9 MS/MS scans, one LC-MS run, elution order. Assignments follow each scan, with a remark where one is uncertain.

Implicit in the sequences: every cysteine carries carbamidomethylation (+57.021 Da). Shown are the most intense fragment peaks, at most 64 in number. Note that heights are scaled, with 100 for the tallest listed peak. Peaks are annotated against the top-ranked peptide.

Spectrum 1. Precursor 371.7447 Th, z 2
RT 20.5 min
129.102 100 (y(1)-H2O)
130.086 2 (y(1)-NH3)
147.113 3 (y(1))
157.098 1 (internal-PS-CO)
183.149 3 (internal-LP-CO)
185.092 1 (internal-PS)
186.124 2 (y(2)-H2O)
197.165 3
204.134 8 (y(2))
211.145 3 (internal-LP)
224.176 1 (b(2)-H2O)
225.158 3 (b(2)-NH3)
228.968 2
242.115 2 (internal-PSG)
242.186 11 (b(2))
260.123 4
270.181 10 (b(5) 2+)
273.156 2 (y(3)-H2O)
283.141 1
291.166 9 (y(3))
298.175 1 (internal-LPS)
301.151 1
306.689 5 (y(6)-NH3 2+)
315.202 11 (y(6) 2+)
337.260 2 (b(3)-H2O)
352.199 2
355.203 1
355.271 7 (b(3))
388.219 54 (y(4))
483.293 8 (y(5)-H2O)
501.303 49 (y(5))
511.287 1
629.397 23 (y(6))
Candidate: IKLPSGK (confidence 95%)
PTMs: none
Calculated mass: 741.4749 Da
Matched intensity: 96%

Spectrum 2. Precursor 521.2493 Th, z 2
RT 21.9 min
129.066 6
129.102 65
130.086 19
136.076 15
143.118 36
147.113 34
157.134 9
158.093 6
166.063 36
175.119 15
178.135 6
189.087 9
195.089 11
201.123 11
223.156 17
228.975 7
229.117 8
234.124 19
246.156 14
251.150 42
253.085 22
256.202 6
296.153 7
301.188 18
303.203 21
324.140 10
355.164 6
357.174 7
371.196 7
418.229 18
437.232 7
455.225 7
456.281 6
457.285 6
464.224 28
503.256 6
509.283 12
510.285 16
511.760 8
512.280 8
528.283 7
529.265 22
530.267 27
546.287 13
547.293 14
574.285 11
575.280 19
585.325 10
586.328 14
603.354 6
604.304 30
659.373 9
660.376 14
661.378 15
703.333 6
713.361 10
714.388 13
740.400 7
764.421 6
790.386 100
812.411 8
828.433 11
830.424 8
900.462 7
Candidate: unknown

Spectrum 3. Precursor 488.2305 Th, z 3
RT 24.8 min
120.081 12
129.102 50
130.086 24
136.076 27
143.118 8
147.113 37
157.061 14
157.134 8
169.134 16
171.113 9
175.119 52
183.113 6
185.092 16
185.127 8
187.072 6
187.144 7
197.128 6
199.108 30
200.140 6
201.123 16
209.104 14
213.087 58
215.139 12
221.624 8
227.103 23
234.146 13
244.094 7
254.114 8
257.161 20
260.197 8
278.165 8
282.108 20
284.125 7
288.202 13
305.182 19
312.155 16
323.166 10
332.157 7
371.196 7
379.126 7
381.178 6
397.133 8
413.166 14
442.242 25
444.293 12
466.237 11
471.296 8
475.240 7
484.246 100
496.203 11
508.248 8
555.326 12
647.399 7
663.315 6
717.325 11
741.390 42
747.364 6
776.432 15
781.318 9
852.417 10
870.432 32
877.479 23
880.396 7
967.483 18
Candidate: unknown

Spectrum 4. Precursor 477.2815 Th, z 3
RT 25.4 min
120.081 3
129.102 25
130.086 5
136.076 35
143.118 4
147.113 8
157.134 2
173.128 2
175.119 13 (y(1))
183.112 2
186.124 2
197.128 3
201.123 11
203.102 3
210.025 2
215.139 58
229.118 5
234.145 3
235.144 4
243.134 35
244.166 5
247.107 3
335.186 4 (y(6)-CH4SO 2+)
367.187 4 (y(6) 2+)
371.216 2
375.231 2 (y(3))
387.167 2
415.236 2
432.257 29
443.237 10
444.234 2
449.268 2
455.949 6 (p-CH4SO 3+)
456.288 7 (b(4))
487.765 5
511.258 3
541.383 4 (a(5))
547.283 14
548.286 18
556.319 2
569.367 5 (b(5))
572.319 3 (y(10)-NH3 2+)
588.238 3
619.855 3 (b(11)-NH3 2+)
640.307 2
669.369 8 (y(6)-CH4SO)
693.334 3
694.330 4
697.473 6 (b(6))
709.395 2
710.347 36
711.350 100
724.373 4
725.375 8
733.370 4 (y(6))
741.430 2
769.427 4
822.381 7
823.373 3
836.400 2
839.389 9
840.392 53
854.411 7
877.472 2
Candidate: RLVSLKPNM[Oxidation]SLR (confidence 35%)

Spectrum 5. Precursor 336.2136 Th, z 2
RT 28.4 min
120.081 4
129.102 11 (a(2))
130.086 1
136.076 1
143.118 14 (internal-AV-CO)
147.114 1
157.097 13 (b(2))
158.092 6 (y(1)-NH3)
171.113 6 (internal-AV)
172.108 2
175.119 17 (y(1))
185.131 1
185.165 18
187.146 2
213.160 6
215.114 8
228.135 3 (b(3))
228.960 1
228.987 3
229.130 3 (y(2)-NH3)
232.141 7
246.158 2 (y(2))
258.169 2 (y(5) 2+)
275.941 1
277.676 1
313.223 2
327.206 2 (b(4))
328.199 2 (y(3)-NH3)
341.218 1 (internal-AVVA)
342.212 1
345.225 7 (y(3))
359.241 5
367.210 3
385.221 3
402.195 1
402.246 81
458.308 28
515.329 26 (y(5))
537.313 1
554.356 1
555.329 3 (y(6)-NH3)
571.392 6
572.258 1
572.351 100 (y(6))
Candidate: VGAVVAR (confidence 90%)
PTMs: none
Calculated mass: 670.4126 Da
Matched intensity: 53%

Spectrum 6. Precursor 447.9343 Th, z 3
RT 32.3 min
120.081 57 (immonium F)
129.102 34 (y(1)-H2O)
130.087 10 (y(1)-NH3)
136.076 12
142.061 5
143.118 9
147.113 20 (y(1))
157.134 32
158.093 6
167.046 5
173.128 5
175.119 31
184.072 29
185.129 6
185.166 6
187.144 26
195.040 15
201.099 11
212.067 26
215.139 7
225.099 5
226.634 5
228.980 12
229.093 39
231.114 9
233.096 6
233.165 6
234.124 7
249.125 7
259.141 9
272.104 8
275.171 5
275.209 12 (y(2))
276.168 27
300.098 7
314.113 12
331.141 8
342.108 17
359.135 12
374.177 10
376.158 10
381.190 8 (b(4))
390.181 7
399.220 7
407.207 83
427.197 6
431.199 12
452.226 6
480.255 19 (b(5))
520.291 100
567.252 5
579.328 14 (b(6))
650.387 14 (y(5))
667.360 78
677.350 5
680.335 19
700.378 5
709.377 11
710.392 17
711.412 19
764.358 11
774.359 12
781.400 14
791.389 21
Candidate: VSHGVVIDFIKK (confidence 90%)
PTMs: none
Calculated mass: 1340.7816 Da
Matched intensity: 17%
Probable second peptide in the scan: NNFLMTR/2 at m/z 448.23, with y(1) (175.119); b(2) (229.093); y(2) (276.168); y(3) (407.207); y(4) (520.291); y(5) (667.360); y(6) (781.400)

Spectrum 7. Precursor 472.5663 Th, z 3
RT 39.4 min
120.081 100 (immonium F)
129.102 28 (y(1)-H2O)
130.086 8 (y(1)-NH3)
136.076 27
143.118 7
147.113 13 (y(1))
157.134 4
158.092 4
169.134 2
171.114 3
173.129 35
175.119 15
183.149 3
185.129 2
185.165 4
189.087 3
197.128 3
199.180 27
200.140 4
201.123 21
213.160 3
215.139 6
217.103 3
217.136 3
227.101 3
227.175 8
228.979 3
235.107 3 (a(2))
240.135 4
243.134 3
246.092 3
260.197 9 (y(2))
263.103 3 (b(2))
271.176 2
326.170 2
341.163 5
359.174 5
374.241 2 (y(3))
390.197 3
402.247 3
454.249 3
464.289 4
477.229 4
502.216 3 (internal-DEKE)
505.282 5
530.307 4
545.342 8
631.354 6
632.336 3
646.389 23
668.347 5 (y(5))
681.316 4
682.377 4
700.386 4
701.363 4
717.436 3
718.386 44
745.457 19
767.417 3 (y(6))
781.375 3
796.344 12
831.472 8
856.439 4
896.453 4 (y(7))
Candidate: FDEKEVFM[Oxidation]NIK (confidence 90%)
PTMs: oxidation on M8
Calculated mass: 1414.6803 Da
Matched intensity: 32%

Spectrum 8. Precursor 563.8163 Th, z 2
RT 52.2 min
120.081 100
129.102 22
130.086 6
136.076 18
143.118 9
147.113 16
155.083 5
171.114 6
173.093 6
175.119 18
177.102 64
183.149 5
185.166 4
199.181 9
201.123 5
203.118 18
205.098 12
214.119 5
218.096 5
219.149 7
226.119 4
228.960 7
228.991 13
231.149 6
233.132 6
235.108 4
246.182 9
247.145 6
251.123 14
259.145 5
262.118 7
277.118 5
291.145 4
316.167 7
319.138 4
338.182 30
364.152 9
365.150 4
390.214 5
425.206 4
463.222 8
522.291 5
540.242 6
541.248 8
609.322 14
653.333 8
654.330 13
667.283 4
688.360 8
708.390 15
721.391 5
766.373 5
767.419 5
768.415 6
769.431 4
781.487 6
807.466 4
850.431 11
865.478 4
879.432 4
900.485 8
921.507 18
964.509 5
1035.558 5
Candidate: unidentified

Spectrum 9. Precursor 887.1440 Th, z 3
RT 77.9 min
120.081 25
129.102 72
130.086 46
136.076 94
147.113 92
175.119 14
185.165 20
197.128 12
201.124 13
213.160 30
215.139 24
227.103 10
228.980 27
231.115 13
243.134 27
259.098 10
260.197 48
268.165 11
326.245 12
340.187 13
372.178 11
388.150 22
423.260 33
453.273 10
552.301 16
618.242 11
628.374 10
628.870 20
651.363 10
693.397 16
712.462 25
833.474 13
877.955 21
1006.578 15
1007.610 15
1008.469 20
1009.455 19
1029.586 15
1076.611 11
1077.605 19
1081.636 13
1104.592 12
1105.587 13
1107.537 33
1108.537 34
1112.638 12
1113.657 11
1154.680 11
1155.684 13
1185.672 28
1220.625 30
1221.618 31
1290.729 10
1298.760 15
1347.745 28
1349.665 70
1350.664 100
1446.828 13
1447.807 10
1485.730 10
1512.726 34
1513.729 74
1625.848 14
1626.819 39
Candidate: unassigned

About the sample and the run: The sample: organism: Metallosphaera javensis; material: whole cells; treatment: none (host monoculture). The enzyme used for digestion was trypsin. MS/MS on Orbitrap Exploris 480, fragmentation by HCD.